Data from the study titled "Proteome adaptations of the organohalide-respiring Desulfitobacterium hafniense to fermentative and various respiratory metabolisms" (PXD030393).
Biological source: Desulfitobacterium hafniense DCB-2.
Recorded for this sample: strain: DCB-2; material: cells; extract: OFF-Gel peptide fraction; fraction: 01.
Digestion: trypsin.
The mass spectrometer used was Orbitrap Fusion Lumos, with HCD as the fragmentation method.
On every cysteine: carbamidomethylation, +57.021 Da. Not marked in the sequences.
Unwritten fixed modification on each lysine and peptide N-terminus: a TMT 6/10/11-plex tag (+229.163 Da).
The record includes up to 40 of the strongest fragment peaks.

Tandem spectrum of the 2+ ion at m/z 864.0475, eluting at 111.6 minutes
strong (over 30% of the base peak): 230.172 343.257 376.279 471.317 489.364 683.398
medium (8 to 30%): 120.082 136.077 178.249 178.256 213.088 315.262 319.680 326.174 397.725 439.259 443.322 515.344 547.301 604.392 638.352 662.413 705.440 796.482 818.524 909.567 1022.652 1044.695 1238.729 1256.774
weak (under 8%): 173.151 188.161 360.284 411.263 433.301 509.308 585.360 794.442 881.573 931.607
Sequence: LQPDLIITDIK
Reliability: very strong
Also possible: none found
Mods: only the fixed ones; Chemical formula: C74[13C]8H141N15[15N]2O22; Mass error: +9.2 ppm; Matched intensity: 78%; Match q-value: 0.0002; Source protein: Stage 0 sporulation protein A homolog (Dhaf_0198, B8FZI3); Taxon: Desulfitobacterium hafniense; Precursor neutral mass: 1726.080 Da; Stretches of unproven order: P3-D4
Peak labels: {"internal PD": 213.088, "whole tag": 230.172, "a1": 315.262, "internal PDL": 326.174, "b1": 343.257, "y1": 376.279, "internal PDLI": 439.259, "a2": 443.322, "b2": 471.317, "y2": 489.364, "y3": 604.392, "b4": 683.398, "y4": 705.440, "b5": 796.482, "y5": 818.524, "a6": 881.573, "b6": 909.567, "y6": 931.607, "b7": 1022.652, "y7": 1044.695, "b9": 1238.729, "y9": 1256.774}